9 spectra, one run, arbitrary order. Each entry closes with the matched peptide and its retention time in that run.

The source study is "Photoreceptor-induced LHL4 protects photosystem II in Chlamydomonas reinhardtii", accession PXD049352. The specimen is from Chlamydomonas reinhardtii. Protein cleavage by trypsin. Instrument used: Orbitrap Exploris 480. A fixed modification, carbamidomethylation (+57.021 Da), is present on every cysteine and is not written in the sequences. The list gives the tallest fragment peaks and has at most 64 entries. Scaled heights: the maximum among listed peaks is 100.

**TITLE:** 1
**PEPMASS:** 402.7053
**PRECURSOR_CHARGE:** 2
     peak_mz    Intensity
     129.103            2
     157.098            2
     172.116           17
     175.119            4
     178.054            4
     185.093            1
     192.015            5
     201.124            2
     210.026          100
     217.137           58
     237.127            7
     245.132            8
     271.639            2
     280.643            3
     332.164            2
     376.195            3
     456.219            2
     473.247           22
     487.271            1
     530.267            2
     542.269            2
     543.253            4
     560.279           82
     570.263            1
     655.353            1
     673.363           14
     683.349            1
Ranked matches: {"MISPSNR": "99%"}
Fragment ions:
175.12 → y(1)
376.20 → y(3)
473.25 → y(4)
237.13 → y(4) 2+
560.28 → y(5)
280.64 → y(5) 2+
673.36 → y(6)
245.13 → b(2)
332.16 → b(3)
456.22 → y(4)-NH3
542.27 → y(5)-H2O
543.25 → y(5)-NH3
271.64 → y(5)-H2O 2+
655.35 → y(6)-H2O
217.14 → a(2)
157.10 → int SP-CO
185.09 → int SP
201.12 → int IS
Eluted at 20.3 min

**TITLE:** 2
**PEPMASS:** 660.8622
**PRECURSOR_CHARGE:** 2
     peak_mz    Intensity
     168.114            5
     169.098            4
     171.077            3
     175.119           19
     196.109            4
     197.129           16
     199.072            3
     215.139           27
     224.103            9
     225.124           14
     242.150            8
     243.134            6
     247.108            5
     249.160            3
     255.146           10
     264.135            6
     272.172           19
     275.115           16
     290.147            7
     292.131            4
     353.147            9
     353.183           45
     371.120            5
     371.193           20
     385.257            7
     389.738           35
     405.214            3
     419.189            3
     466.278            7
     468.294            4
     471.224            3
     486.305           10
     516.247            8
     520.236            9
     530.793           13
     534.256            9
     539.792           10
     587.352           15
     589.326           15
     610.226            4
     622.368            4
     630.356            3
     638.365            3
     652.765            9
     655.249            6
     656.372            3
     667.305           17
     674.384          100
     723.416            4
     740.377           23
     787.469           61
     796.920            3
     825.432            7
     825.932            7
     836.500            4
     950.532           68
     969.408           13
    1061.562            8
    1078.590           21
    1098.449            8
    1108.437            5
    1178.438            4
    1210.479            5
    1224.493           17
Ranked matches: {"ELQYISTTLPR": "99%"}
Fragment ions:
175.12 → y(1)
272.17 → y(2)
385.26 → y(3)
486.31 → y(4)
587.35 → y(5)
674.38 → y(6)
787.47 → y(7)
950.53 → y(8)
1078.59 → y(9)
243.13 → b(2)
371.19 → b(3)
534.26 → b(4)
255.15 → y(2)-NH3
468.29 → y(4)-H2O
656.37 → y(6)-H2O
1061.56 → y(9)-NH3
530.79 → y(9)-H2O 2+
225.12 → b(2)-H2O
353.18 → b(3)-H2O
516.25 → b(4)-H2O
215.14 → a(2)
242.15 → int LQ
264.14 → int QY-CO
292.13 → int QY
405.21 → int LQY
Likely interfering peptide: VTTLALTGVPPPR [z=2] - y(4) 466.28, y(6) 622.37, y(7) 723.42, y(8) 836.50
Eluted at 66.7 min

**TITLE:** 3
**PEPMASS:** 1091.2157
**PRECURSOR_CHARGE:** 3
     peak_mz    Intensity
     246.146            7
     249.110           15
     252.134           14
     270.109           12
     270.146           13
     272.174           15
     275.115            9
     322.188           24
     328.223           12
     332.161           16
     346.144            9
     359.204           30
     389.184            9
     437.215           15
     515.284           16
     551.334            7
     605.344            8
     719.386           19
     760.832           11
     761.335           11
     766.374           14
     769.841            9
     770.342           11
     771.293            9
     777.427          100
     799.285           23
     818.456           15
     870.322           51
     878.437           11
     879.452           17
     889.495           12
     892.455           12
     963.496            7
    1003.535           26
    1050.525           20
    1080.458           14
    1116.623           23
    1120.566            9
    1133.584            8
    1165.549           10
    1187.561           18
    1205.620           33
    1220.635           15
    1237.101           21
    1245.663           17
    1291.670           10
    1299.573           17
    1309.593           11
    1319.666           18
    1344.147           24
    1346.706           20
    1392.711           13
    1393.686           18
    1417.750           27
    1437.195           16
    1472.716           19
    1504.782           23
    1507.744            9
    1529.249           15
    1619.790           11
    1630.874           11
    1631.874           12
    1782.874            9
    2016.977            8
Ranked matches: {"TILASVDVVIDESFYDGKNPTQITLDDFR": "99%"}
Fragment ions:
322.19 → y(2)
437.22 → y(3)
766.37 → y(6)
879.45 → y(7)
1205.62 → y(10)
1319.67 → y(11)
1504.78 → y(13)
1619.79 → y(14)
1782.87 → y(15)
2016.98 → y(17)
1187.56 → y(20) 2+
1237.10 → y(21) 2+
1344.15 → y(23) 2+
1393.69 → y(24) 2+
1437.20 → y(25) 2+
1472.72 → y(26) 2+
1529.25 → y(27) 2+
328.22 → b(3)
Eluted at 110.2 min

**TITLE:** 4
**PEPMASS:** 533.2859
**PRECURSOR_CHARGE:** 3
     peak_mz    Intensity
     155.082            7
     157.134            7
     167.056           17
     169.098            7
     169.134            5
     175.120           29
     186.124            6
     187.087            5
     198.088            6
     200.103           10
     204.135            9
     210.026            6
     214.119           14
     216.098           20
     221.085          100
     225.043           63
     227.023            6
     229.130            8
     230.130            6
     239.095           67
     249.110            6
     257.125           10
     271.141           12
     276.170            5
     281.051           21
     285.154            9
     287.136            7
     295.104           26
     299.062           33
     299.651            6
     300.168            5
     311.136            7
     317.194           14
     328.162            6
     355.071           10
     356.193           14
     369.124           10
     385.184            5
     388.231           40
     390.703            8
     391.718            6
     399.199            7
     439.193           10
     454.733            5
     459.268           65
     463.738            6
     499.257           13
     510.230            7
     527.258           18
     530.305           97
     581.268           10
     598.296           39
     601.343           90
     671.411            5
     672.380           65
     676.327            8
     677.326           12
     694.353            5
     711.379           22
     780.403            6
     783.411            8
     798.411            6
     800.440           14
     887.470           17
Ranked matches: {"AAQQQALSQAAAAAAAR": "99%"}
Fragment ions:
175.12 → y(1)
317.19 → y(3)
388.23 → y(4)
459.27 → y(5)
530.31 → y(6)
601.34 → y(7)
672.38 → y(8)
800.44 → y(9)
887.47 → y(10)
271.14 → b(3)
399.20 → b(4)
527.26 → b(5)
598.30 → b(6)
711.38 → b(7)
798.41 → b(8)
229.13 → y(2)-NH3
300.17 → y(3)-NH3
783.41 → y(9)-NH3
510.23 → b(5)-NH3
581.27 → b(6)-NH3
694.35 → b(7)-NH3
780.40 → b(8)-H2O
198.09 → int SQ-H2O
200.10 → int AQ
214.12 → int AAA
216.10 → int SQ
257.13 → int QQ
285.15 → int AAAA
287.14 → int SQA
328.16 → int AQQ
385.18 → int QQQ
Eluted at 48.7 min

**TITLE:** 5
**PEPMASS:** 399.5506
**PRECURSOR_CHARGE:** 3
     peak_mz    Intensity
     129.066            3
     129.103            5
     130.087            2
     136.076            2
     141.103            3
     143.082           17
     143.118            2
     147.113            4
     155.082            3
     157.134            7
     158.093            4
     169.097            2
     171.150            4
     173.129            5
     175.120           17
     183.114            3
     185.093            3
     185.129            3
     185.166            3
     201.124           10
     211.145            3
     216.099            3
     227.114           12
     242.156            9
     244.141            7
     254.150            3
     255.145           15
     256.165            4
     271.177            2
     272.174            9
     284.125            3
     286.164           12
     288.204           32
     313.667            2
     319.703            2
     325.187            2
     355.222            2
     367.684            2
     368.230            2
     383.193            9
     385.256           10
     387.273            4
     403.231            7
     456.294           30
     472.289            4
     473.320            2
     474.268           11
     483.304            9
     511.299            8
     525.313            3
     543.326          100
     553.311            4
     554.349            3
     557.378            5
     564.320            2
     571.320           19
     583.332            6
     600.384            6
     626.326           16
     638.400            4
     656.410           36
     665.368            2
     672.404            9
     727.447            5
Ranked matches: {"SRPGIDPADLR": "99%"}
Fragment ions:
175.12 → y(1)
288.20 → y(2)
403.23 → y(3)
474.27 → y(4)
571.32 → y(5)
286.16 → y(5) 2+
244.14 → b(2)
511.30 → b(5)
626.33 → b(6)
313.67 → b(6) 2+
158.09 → y(1)-NH3
271.18 → y(2)-NH3
553.31 → y(5)-H2O
227.11 → b(2)-NH3
483.30 → a(5)
284.13 → int DPA
383.19 → int PGID
Likely interfering peptide: AALSALPR [z=2] - b(2) 143.08, b(3) 256.17, y(2) 272.17, y(3) 385.26, y(4) 456.29, y(5) 543.33, y(6) 656.41, y(7) 727.45
Eluted at 40.4 min

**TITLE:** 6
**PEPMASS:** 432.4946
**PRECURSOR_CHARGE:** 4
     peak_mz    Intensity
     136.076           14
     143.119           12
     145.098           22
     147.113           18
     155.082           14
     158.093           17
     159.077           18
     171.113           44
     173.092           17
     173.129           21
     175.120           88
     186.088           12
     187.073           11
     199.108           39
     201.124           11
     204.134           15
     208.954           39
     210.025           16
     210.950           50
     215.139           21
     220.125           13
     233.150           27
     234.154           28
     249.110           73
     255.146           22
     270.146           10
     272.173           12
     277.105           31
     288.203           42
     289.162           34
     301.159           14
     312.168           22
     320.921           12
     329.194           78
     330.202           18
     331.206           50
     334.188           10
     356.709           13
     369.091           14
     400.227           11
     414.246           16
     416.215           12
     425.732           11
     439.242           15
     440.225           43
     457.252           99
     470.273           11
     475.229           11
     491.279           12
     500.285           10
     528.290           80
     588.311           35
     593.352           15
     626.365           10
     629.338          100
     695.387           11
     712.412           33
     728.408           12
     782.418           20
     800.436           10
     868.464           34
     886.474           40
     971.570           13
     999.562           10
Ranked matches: {"AELRNKSSIVTAQGPR": "99%"}
Fragment ions:
175.12 → y(1)
272.17 → y(2)
329.19 → y(3)
457.25 → y(4)
528.29 → y(5)
629.34 → y(6)
728.41 → y(7)
470.27 → b(4)
712.41 → b(6)
356.71 → b(6) 2+
400.23 → b(7) 2+
886.47 → b(8)
999.56 → b(9)
500.29 → b(9) 2+
158.09 → y(1)-NH3
255.15 → y(2)-NH3
312.17 → y(3)-NH3
439.24 → y(4)-H2O
440.23 → y(4)-NH3
695.39 → b(6)-NH3
782.42 → b(7)-NH3
868.46 → b(8)-H2O
491.28 → b(9)-H2O 2+
173.09 → a(2)
971.57 → a(9)
155.08 → int GP
173.13 → int SI-CO
186.09 → int QG
201.12 → int SI
Eluted at 32.2 min

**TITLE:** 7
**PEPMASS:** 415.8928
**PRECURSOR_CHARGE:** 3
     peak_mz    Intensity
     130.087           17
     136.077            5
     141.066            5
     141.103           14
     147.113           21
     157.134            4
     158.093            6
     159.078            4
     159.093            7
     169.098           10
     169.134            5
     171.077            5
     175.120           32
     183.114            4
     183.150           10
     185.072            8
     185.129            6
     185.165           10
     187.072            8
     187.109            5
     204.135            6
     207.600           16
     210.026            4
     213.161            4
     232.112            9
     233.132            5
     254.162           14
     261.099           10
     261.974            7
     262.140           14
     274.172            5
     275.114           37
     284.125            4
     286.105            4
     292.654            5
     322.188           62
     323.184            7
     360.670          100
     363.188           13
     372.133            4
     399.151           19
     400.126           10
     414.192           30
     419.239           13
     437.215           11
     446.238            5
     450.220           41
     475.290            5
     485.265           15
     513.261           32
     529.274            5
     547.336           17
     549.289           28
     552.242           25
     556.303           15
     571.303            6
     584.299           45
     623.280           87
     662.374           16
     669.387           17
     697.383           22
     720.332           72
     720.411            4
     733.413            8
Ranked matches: {"RPCVALVSTDK": "99%"}
Fragment ions:
147.11 → y(1)
262.14 → y(2)
363.19 → y(3)
450.22 → y(4)
549.29 → y(5)
662.37 → y(6)
733.41 → y(7)
254.16 → b(2)
414.19 → b(3)
207.60 → b(3) 2+
513.26 → b(4)
584.30 → b(5)
292.65 → b(5) 2+
697.38 → b(6)
130.09 → y(1)-NH3
485.27 → a(4)
556.30 → a(5)
669.39 → a(6)
Eluted at 33.3 min

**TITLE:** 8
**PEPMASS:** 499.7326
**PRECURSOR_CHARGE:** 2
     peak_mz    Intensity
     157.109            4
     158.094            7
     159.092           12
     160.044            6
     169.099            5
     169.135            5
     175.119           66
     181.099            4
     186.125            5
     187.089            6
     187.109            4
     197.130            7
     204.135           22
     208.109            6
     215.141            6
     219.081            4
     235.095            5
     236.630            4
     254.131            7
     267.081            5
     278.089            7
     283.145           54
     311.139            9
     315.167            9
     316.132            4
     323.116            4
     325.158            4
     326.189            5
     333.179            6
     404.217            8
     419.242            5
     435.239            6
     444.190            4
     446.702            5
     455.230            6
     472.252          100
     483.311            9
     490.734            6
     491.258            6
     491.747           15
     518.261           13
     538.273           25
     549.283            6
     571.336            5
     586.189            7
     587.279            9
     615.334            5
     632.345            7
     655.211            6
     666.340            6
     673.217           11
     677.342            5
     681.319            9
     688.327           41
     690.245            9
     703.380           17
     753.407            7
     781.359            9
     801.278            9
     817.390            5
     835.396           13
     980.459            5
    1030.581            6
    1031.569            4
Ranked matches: {"YFTDPAER": "99%"}
Fragment ions:
175.12 → y(1)
472.25 → y(4)
236.63 → y(4) 2+
587.28 → y(5)
688.33 → y(6)
835.40 → y(7)
311.14 → b(2)
157.11 → y(1)-H2O
158.09 → y(1)-NH3
455.23 → y(4)-NH3
817.39 → y(7)-H2O
283.15 → a(2)
169.10 → int PA
Eluted at 33.9 min

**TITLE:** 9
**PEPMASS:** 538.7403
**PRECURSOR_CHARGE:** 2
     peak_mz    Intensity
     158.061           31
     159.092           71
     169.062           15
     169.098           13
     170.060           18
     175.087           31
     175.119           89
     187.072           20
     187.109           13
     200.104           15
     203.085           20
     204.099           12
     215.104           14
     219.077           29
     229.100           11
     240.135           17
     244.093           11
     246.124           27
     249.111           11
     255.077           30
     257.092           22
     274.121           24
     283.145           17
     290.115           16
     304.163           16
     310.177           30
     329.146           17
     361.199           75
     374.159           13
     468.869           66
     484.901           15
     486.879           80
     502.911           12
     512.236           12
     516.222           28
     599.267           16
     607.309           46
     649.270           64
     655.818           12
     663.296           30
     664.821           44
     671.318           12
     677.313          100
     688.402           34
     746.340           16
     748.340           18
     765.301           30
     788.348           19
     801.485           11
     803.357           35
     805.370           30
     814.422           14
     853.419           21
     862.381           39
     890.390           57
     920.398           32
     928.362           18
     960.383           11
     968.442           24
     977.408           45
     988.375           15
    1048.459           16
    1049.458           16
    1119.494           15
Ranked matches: {"WSGFSSDYK": "99%"}
Fragment ions:
310.18 → y(2)
512.24 → y(4)
599.27 → y(5)
746.34 → y(6)
803.36 → y(7)
890.39 → y(8)
274.12 → b(2)
246.12 → a(2)
159.09 → immonium W
Eluted at 48.7 min